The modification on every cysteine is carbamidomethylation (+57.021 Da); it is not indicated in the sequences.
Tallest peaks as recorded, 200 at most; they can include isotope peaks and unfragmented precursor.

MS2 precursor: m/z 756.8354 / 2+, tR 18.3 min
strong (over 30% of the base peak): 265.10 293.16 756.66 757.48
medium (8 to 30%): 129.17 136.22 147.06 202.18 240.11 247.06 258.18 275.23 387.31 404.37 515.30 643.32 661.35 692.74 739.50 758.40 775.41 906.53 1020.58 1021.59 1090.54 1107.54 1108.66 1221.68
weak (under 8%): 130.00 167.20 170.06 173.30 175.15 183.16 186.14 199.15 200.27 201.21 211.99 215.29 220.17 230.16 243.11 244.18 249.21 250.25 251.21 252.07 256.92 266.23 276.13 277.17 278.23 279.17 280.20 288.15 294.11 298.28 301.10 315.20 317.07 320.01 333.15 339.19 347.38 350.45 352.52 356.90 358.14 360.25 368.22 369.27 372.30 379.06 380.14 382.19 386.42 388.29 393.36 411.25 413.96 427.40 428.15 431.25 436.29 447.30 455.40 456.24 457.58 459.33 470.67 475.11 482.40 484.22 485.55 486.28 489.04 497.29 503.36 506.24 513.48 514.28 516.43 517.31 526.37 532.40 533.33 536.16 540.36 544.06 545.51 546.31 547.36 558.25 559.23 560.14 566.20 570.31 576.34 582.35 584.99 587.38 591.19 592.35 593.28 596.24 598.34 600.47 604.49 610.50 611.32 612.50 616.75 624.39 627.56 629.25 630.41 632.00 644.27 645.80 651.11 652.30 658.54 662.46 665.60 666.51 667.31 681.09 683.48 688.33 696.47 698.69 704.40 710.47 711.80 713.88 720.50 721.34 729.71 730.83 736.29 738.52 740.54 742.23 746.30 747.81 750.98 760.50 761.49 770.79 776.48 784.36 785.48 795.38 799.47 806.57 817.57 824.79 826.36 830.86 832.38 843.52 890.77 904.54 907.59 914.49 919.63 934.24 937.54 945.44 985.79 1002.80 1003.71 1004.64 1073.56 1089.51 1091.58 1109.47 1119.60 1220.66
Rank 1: EYISNMNEQQEK (confident, 99%)
Mods: none; Chemical formula: C62H97N17O25S; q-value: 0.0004; Protein: Chaperone protein HtpG (htpG, P57555); Residues: 418-429; Observed mass: 1511.656 Da
Ion assignments:
129.17  y1-H2O
136.22  Imm-Y
258.18  y2-H2O
265.10  a2
275.23  b2-H2O
293.16  b2
404.37  y3
515.30  y4-NH3
516.43  y4-NH3 M+1
532.40  y4
643.32  y5-H2O
661.35  y5
662.46  y5 M+1
721.34  b6-NH3
747.81  p-H2O 2+
775.41  y6
776.48  y6 M+1
906.53  y7
907.59  y7 M+1
1020.58  y8
1089.51  y9-H2O
1090.54  y9-NH3
1107.54  y9
1108.66  y9 M+1
1220.66  y10

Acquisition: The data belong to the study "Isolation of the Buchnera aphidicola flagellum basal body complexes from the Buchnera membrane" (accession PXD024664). Species sampled: Buchnera aphidicola str. APS (Acyrthosiphon pisum). Recorded for this sample: strain: APS (symbiont of Acyrthosiphon pisum); material: Buchnera cells isolated from pea aphids; host: Acyrthosiphon pisum line LSR1, 4th instar. Digestion: trypsin. Spectra were acquired on Orbitrap Fusion. MS2 resolution: low (0.5 m/z tolerance).